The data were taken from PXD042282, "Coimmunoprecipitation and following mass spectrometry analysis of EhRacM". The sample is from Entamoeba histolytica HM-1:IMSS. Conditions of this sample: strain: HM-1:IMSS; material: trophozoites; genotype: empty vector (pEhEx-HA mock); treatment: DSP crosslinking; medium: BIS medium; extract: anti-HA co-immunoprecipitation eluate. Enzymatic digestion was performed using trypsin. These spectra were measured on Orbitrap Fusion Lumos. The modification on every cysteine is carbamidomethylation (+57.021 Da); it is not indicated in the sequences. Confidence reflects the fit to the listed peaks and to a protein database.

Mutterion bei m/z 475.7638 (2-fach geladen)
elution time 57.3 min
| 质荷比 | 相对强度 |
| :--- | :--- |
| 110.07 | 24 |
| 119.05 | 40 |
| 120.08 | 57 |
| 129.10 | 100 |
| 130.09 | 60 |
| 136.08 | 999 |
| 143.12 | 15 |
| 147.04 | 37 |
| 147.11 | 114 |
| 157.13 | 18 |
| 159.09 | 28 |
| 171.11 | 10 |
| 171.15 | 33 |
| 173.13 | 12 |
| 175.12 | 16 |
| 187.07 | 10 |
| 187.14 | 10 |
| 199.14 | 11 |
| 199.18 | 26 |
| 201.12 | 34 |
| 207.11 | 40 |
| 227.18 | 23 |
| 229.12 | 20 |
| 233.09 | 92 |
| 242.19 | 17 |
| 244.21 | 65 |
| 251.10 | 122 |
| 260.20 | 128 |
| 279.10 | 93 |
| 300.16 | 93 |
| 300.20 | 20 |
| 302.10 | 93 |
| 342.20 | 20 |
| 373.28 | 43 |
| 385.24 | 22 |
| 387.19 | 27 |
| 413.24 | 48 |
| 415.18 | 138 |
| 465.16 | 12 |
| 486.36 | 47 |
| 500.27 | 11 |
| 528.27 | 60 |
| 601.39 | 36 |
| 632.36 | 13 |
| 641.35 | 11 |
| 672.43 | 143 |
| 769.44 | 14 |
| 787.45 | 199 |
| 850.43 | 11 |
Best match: YDADLILK
Estimated confidence: very strong, 99%
Modifications: none
Share of listed intensity explained: 79%
Backbone bonds with an ion: 7 of 7
Protein: Translation initiation factor, putative (EHI_179390, C4M9X9)
Taxon: Entamoeba histolytica
Assignments: y1 = 147.11 | y2 = 260.20 | y3 = 373.28 | y4 = 486.36 | y5 = 601.39 | y6 = 672.43 | y7 = 787.45 | b2 = 279.10 | b4 = 465.16 | y1-H2O = 129.10 | y1-NH3 = 130.09 | y2-H2O = 242.19 | y7-H2O = 769.44 | a2 = 251.10 | int(DA) = 187.07 | int(LI-CO) = 199.18 | int(DL-CO) = 201.12 | int(LI) = 227.18 | int(DL) = 229.12 | int(ADL) = 300.16 | int(DAD) = 302.10 | int(DLI) = 342.20 | int(ADLI) = 413.24 | int(DADL) = 415.18 | imm. Y = 136.08